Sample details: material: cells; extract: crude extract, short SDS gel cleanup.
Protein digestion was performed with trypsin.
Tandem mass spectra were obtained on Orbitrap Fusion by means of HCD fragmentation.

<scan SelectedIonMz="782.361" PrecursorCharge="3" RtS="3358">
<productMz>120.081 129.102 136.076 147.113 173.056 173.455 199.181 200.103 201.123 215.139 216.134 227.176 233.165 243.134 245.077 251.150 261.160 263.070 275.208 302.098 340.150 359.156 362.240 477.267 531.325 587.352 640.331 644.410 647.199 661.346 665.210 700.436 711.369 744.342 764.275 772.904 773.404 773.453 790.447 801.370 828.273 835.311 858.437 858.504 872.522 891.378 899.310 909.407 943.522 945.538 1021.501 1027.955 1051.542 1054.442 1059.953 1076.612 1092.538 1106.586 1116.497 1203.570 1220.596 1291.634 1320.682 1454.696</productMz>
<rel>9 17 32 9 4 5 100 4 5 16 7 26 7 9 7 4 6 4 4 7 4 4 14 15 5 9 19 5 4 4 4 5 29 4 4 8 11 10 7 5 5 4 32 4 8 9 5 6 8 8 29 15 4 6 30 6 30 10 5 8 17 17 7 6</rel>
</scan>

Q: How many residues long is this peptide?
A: Its length is 20 residues.

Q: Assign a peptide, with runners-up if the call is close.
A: IIGDETDM(ox)YAQAYFAYDSKK (99%)

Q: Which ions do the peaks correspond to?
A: 120.081 Imm-F | 129.102 y1-H2O | 136.076 Imm-Y | 147.113 y1 | 173.056 internal GD | 199.181 a2 | 200.103 internal AQ | 216.134 internal SK | 227.176 b2 | 245.077 internal DE | 263.070 internal DM(ox) | 275.208 y2 | 302.098 internal GDE | 362.240 y3 | 477.267 y4 | 640.331 y5 | 711.369 y6 | 744.342 b7 | 801.370 y13^2 | 858.437 y7 | 891.378 b8 | 909.407 y15^2 | 1021.501 y8 | 1027.955 y18-CH4SO^2 | 1054.442 b9 | 1059.953 y18^2 | 1092.538 y9 | 1116.497 y19^2 | 1203.570 y10-NH3 | 1220.596 y10 | 1291.634 y11 | 1454.696 y12